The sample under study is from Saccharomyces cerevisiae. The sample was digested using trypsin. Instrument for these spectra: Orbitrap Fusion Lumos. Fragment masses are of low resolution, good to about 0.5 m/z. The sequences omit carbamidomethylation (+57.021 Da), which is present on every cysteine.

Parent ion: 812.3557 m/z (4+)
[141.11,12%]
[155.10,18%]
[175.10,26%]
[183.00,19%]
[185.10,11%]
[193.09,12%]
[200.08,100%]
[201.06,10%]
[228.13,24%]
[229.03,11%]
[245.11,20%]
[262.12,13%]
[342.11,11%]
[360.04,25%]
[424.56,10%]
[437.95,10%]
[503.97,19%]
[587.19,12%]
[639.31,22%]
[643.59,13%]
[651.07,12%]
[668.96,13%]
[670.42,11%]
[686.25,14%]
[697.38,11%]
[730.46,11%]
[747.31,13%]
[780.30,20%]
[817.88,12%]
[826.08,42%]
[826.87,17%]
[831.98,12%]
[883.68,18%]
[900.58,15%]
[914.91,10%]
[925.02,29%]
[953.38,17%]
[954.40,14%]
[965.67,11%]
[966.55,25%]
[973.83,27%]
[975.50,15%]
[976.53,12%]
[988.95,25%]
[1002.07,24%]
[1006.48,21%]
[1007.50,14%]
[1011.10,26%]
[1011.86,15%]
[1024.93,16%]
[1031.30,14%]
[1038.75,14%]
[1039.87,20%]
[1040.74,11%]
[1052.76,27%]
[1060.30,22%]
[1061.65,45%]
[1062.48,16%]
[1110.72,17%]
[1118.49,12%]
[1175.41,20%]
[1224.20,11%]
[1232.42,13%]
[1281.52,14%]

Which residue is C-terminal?
Arginine, i.e. R.

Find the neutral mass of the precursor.
Mass (neutral) 3245.394 Da, computed as (m/z − 1.00728) × 4.

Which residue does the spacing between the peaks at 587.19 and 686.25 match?
That is a gap of 99.06, so it matches valine (V) (residue mass 99.07).

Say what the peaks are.
175.10 y1, 200.08 a2, 228.13 b2, 503.97 y8²⁺, 587.19 b5, 639.31 y10²⁺, 686.25 b6, 780.30 y6, 826.08 y13²⁺, 883.68 y14²⁺, 925.02 y15-H3PO4²⁺, 973.83 y15²⁺, 975.50 y16-H3PO4²⁺, 1006.48 y8, 1007.50 y8 13C, 1011.10 y17-H3PO4²⁺, 1060.30 y17²⁺, 1061.65 y18-H3PO4²⁺, 1110.72 y18²⁺, 1224.20 y20²⁺, 1281.52 y21²⁺ or y22-H3PO4²⁺

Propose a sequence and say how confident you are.
#1 NIDEDVNNLTATT[Phospho]DEEDRDPESQKFDR | 0.85
#2 NIDEDVNNLTAT[Phospho]TDEEDRDPESQKFDR | 0.10

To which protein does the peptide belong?
Oligopeptide transporter 1 (OPT1, P40897), residues 39 to 65.

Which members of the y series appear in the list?
y1, y6, y8, y10, y13, y14, y15, y17, y18 and y20.

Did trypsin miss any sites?
2, on the C-terminal side of R18 and K24.